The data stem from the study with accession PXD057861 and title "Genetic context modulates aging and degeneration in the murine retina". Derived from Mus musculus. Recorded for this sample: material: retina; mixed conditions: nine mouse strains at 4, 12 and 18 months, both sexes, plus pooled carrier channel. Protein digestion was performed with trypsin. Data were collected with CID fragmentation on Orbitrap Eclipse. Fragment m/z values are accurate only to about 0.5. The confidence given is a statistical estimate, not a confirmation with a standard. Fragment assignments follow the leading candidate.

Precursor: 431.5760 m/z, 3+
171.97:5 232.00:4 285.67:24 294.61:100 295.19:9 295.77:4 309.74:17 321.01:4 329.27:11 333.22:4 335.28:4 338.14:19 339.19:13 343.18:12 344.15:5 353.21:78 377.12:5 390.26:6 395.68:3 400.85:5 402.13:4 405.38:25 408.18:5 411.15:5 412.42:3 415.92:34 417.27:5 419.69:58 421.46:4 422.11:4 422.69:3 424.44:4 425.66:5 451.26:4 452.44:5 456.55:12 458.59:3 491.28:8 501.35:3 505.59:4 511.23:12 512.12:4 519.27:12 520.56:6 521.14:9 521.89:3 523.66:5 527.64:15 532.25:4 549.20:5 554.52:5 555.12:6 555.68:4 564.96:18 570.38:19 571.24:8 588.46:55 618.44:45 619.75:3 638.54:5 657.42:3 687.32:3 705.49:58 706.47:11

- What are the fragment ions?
  390.26 y3 +SQR, 491.28 y4 +T, 588.46 y5 +P, 294.61 y5++, 338.14 y6++ +S, 519.27 b2 +(+304.21)-VD, 618.44 b3 +V, 309.74 b3++, 705.49 b4 +S, 353.21 b4++, 570.38 y5-H2O, 285.67 y5-H2O++, 329.27 y6-H2O++, 501.35 b2-H2O, 571.24 y5-H2O iso1, 706.47 b4 iso1

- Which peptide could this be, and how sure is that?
  (+304.21)-VDVSPTSQR
Conf.: 99%